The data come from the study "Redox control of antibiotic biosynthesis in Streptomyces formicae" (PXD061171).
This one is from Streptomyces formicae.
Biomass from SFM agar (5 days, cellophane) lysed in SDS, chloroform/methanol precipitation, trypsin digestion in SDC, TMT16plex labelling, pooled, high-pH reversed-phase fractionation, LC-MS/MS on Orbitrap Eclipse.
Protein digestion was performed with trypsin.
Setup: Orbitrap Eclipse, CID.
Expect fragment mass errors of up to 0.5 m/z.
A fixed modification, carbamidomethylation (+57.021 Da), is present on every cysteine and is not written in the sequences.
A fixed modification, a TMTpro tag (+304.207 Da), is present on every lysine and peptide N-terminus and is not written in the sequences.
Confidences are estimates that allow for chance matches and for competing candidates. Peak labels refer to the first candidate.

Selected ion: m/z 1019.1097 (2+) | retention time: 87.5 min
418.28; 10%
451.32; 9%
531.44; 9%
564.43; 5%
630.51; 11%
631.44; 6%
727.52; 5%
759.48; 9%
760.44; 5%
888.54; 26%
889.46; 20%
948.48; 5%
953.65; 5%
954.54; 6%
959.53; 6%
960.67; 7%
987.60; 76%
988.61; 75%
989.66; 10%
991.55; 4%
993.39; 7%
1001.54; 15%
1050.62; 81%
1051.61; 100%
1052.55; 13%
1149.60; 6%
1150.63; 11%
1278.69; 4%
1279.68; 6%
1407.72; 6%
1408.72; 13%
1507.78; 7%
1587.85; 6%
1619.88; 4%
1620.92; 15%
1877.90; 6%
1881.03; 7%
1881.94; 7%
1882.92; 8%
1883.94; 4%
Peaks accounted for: 451.32 is y1 +K; 564.43 is y2 +I; 727.52 is y3 +Y; 953.65 is y5 +PE; 1050.62 is y6 +P; 1149.60 is y7 +V; 1278.69 is y8 +E; 1407.72 is y9 +E; 1619.88 is y11 +LV; 418.28 is b1 +I; 531.44 is b2 +L; 630.51 is b3 +V; 759.48 is b4 +E; 888.54 is b5 +E; 987.60 is b6 +V; 959.53 is a6; 760.44 is b4 isotope
Sequence: ILVEEVPPEYIK
ID confidence: confident, 99%
Mods: only the fixed ones
Molecular formula: C84[13C]14H159N15[15N]4O26
Explained intensity: 44%
Bonds covered: 10 of 11
Protein's organism: Streptomyces formicae
Stretches of unproven order: P8-E9